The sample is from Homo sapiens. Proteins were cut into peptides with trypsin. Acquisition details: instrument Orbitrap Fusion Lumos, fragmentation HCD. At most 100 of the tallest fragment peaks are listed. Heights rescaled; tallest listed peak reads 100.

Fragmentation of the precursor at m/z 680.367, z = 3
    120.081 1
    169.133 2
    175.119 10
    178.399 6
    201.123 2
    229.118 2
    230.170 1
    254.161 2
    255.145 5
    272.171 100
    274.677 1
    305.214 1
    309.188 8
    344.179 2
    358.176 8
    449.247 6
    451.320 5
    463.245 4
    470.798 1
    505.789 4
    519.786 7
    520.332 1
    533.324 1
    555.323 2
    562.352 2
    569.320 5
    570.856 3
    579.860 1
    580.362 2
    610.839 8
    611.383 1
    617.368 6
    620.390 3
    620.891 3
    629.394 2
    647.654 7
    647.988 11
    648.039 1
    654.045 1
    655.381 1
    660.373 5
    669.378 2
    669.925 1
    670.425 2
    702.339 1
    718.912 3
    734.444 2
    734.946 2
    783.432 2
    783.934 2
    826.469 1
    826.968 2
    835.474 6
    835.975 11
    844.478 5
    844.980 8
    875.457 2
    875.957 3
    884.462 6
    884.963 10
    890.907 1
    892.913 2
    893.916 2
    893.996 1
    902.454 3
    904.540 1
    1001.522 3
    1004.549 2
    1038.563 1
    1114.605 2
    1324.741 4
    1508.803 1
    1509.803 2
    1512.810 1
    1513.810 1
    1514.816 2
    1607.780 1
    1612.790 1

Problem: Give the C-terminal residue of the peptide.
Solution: Residue: arginine (R).

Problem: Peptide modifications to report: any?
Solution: Yes, it is modified: a TMTpro tag on the N-terminus and phosphorylation on S3.

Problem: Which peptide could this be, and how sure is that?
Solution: (tmtpro)-SRS(ph)PLLVTVVESDPR
Probability correct: 0.95
Runners-up: (tmtpro)-S(ph)RSPLLVTVVESDPR (confidence 0.05)
Same sequence; the site is what is uncertain.

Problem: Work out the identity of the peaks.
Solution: 272.171: y2, 835.975: b13-H3PO4(2+) iso1, 175.119: y1, 884.963: b13(2+) iso1, 610.839: b8-H2O(2+), 309.188: b3-H3PO4(2+), 358.176: b3(2+), 519.786: b6(2+), 884.462: b13(2+), 835.474: b13-H3PO4(2+), 617.368: b3-H3PO4, 569.320: b7(2+), 660.373: b9-H2O(2+), 255.145: y2-NH3, 463.245: b5(2+), 1324.741: y12, 718.912: b10(2+), 620.891: b9-H3PO4(2+) iso1, 875.957: b13-NH3(2+), 620.390: b9-H3PO4(2+), 902.454: y8, 1001.522: y9, 570.856: b8-H3PO4(2+), 875.457: b13-H2O(2+), 783.934: b11(2+) iso1, 254.161: y2-H2O, 669.378: b9(2+), 734.946: b11-H3PO4(2+) iso1, 783.432: b11(2+), 229.118: internal VE, 670.425: b10-H3PO4(2+) iso1, 201.123: internal VT, 734.444: b11-H3PO4(2+), 1114.605: y10, 470.798: b6-H3PO4(2+), 669.925: b10-H3PO4(2+), 305.214: intact tag, 274.677: b2(2+), 520.332: b7-H3PO4(2+), 702.339: y6, 1038.563: b6